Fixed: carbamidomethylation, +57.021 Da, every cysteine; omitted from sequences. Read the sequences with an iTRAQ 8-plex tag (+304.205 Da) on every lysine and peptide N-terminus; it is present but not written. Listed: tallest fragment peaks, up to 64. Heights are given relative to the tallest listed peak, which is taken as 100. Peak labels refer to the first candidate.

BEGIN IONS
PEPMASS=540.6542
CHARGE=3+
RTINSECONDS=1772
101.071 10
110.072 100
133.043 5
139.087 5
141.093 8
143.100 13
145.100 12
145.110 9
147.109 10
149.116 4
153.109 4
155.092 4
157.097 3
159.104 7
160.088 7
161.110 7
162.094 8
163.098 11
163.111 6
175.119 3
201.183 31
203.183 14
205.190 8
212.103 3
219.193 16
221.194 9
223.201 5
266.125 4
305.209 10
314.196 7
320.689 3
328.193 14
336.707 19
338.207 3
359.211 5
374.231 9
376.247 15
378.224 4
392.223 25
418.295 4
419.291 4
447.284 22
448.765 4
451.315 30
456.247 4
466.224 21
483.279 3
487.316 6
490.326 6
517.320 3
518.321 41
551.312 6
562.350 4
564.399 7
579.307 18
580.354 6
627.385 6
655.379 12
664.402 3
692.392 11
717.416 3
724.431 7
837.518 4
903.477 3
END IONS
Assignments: y1 +K at 451.315 | y2 +L at 564.399 | y3 +C at 724.431 | y4 +L at 837.518 | b1 +A at 376.247 | b2 +A at 447.284 | b3 +A at 518.321 | b4 +H at 655.379 | b4^2 at 328.193 | b5^2 +Q at 392.223 | b6^2 +L at 448.765 | a2 at 419.291 | a3 at 490.326 | a4 at 627.385 | int HQ at 266.125 | Imm-Q at 101.071 | Imm-H at 110.072 | Imm-C(cam) at 133.043 | tag ion at 305.209
First choice: AAAHQLCLK (confident, 99%)
Modified residues: only the fixed ones
Theoretical neutral mass: 1618.9439 Da
Mass error: -1.9 ppm
Intensity explained: 48%
Backbone bonds with an ion: 8 of 8
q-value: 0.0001
Taxon: Homo sapiens
Neutral mass: 1618.941 Da
Stretches of unproven order: none

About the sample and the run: The sample under study is from Homo sapiens. Recorded for this sample: material: uterosacral ligament connective tissue. Proteolytic enzyme: trypsin. Instrument = Q Exactive.